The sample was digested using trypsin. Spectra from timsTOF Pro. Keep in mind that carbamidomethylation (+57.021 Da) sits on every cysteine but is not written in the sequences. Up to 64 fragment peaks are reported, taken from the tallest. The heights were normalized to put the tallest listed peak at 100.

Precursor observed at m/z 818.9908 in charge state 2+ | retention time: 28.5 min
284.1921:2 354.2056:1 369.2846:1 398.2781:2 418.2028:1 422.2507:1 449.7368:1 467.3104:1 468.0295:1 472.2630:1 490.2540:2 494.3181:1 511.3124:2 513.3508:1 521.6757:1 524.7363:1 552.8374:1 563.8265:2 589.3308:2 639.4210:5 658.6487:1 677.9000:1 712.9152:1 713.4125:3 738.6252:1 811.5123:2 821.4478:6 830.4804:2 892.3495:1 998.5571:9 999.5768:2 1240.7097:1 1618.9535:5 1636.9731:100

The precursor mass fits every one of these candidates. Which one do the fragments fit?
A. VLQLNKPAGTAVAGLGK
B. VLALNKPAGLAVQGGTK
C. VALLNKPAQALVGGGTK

Candidate B, VLALNKPAGLAVQGGTK.

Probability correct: 0.99
Peak assignments:
b3	284.19
y5	490.25
y12^2+	563.83
y6	589.33
b6	639.42
y15^2+	712.92
y9	830.48
y11	998.56
y13	1240.71
parent	1636.97